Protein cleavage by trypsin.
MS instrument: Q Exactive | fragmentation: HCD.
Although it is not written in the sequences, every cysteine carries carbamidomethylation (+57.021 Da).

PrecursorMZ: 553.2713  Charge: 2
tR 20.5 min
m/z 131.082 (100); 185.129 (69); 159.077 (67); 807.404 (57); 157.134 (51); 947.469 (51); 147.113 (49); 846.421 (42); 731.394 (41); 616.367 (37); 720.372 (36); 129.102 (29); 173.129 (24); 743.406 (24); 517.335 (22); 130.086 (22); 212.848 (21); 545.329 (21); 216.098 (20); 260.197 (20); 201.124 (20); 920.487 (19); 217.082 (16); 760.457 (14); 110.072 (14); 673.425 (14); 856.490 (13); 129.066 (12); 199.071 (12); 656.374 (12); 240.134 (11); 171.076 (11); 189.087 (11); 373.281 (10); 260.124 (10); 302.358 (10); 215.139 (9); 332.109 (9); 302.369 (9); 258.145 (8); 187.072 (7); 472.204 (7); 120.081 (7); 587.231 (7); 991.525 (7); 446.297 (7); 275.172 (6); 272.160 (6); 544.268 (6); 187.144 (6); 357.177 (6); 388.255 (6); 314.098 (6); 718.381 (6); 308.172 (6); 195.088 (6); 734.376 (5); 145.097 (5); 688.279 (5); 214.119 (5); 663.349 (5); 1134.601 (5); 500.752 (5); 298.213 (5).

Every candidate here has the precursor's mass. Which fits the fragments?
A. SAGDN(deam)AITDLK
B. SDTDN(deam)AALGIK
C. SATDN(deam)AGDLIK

SATDN(deam)AGDLIK (C). For the b and y ions, the match counts are 5 for A, 2 for B and 10 for C.

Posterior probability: 0.99
Fragment annotation: internal AG at 129.066, y1-H2O at 129.102, y1-NH3 at 130.086, a2 at 131.082, y1 at 147.113, b2 at 159.077, internal N(deam)A at 187.072, internal TD-CO at 189.087, internal TD-H2O at 199.071, internal TD at 217.082, b3 at 260.124, y2 at 260.197, internal TDN(deam)-H2O at 314.098, internal TDN(deam) at 332.109, internal AGDL at 357.177, y3 at 373.281, y10-H2O(2+) at 500.752, precursor-H2O(2+) at 544.268, y5 at 545.329, y6 at 616.367, y7 at 731.394, y8 at 846.421, y9 at 947.469